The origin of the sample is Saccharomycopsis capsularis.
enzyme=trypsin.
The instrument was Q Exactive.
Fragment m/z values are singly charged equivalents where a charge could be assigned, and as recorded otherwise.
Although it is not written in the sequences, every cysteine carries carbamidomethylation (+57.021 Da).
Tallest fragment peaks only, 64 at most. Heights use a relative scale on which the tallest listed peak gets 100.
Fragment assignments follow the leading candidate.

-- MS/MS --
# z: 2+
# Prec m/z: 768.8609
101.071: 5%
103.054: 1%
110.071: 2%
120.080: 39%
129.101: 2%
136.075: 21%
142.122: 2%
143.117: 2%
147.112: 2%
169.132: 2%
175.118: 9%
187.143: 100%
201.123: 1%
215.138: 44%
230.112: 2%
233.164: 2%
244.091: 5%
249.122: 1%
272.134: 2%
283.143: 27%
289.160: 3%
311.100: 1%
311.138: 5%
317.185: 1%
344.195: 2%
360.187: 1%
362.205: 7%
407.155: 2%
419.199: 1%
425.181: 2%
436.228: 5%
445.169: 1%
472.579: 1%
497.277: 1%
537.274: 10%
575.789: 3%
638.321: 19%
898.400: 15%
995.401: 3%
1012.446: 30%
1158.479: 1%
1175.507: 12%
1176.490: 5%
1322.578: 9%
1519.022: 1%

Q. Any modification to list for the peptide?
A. No, there is none to report.

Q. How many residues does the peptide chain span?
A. Residues: 12.

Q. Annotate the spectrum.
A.
immonium F	120.08
immonium Y	136.08
y1	175.12
a2	187.14
b2	215.14
int. NE	244.09
int. TF	249.12
y2-17	272.13
int. FY-28	283.14
y2	289.16
int. FY	311.14
b3-18	344.20
b3	362.21
int. YNE	407.16
y3-17	419.20
int. FYN	425.18
y3	436.23
y4	537.27
y5	638.32
y7	898.40
y8	1012.45
y9-17	1158.48
y9	1175.51
y10	1322.58

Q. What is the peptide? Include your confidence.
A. TIFYNEMTTFNR
Posterior probability: 99%

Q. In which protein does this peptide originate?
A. Bifunctional hydroxyacyl-CoA dehydrogenase/enoyl-CoA hydratase (DASC09_022300, A0AAV5QK79, Saccharomycopsis crataegensis), residues 740 to 751.

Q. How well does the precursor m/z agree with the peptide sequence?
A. Expected m/z 768.8612; deviation -0.4 ppm.